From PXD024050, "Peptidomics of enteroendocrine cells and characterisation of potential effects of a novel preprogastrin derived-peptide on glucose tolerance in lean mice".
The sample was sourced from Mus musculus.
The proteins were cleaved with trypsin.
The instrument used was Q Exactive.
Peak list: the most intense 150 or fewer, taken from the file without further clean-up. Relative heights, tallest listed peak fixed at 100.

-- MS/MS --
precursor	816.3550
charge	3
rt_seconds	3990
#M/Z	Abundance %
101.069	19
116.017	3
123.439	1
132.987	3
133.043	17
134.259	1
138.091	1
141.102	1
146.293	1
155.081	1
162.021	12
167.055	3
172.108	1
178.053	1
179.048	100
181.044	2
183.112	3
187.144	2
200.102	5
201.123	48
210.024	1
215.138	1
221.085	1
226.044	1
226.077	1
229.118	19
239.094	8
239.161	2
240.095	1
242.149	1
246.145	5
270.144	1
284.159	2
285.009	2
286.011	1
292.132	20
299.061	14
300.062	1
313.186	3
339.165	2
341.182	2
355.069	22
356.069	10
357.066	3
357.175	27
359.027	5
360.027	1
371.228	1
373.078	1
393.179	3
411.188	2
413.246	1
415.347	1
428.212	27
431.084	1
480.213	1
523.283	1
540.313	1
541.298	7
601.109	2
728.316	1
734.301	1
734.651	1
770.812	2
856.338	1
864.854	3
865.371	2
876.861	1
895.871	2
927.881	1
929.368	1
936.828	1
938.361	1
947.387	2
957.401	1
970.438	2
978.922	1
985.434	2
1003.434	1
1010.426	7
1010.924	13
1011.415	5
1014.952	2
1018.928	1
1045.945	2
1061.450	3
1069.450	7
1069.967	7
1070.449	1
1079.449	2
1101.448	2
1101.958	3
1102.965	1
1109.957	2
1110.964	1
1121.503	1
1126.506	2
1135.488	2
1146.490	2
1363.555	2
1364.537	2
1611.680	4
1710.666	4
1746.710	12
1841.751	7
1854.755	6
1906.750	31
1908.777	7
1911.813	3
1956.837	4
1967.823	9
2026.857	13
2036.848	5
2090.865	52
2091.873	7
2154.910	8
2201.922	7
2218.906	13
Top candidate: DLQALC[Carbamidomethyl]C[Carbamidomethyl]REGC[Carbamidomethyl]SM[Oxidation]KELSTLC[Carbamidomethyl]
Certainty: secure, 99%
Modifications: carbamidomethylation on C6, carbamidomethylation on C7, carbamidomethylation on C11, oxidation on M13 and carbamidomethylation on C20
Calculated mass: 2446.0419 Da
Error: +0.5 ppm
Intensity explained: 68%
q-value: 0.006
From protein: Insulin-like peptide INSL5 (Insl5, Q9WUG6)
Organism: Mus musculus
Annotation: 133.043 -> imm C(cam), 172.108 -> int QA-CO, 179.048 -> y1, 187.144 -> int TL-CO, 200.102 -> int QA, 201.123 -> a2, 215.138 -> int TL, 229.118 -> b2, 242.149 -> int LQ, 292.132 -> y2, 313.186 -> int LQA, 339.165 -> b3-H2O, 357.175 -> b3, 371.228 -> int KEL, 393.179 -> y3, 411.188 -> b4-NH3, 428.212 -> b4, 480.213 -> y4, 523.283 -> b5-H2O, 541.298 -> b5, 864.854 -> y14-H2O++, 927.881 -> b15++, 1010.426 -> y16++, 1010.924 -> y16++ M+1, 1018.928 -> b17-H2O++, 1045.945 -> y17++, 1069.450 -> b18-H2O++, 1069.967 -> b18-NH3++, 1101.448 -> y18-NH3++, 1101.958 -> y18-NH3++ M+1, 1109.957 -> y18++, 1126.506 -> b19-NH3++, 1146.490 -> b9, 1363.555 -> b11, 1746.710 -> y14, 1854.755 -> b15, 1906.750 -> y15, 1967.823 -> b16, 2036.848 -> b17-H2O, 2090.865 -> y17, 2091.873 -> y17 M+1, 2201.922 -> y18-NH3, 2218.906 -> y18